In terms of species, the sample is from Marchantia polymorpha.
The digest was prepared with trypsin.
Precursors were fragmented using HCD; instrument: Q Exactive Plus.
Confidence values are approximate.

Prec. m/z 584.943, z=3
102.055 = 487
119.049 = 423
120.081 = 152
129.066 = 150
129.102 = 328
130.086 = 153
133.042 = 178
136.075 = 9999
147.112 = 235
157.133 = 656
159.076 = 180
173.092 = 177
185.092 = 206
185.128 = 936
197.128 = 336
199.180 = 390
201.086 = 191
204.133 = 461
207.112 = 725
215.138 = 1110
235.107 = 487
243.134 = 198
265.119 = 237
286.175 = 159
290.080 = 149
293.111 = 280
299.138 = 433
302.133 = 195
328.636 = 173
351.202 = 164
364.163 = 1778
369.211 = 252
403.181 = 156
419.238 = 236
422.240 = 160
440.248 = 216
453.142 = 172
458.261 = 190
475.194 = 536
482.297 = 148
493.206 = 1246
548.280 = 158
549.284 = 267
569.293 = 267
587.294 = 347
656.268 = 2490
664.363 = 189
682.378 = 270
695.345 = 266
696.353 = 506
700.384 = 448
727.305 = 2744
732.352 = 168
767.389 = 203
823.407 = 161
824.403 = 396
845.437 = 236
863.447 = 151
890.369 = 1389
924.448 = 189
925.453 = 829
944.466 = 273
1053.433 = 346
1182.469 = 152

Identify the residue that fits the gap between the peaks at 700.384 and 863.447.
Subtraction gives 163.063, which matches the residue mass of tyrosine (Y) (163.063).

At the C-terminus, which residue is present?
The residue is lysine (K).

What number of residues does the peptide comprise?
A total of 15 residues.

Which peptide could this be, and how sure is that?
IALTTAEYYAYEC[Carbamidomethyl]GK, confident

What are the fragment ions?
imm(Y) 136.08; y6 727.31; y5 656.27; y3 364.16; y7 890.37; y4 493.21; LT internal 215.14; b2 185.13; YA-CO internal 207.11; a2 157.13; y4-H2O 475.19; imm(E) 102.06; YA internal 235.11; y2 204.13; b7 700.38; y8 1053.43; LT-H2O internal 197.13; y1-H2O 129.10; EY internal 293.11; b7-H2O 682.38; EY-CO internal 265.12; b8-H2O 845.44; y1 147.11; TAE internal 302.13; AE internal 201.09; imm(C(cam)) 133.04; TA internal 173.09; y5++ 328.64; YEC[Carbamidomethyl] internal 453.14; ALT internal 286.18; TTAE internal 403.18; y1-NH3 130.09; y9 1182.47; b8 863.45; EC[Carbamidomethyl] internal 290.08; b5-H2O 482.30

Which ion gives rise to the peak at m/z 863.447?
At m/z 863.447: b8, corresponding to the first 8 residues (IALTTAEY), charge 1+.

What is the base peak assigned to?
The ion at m/z 136.075 is imm(Y), corresponding to the immonium ion of tyrosine.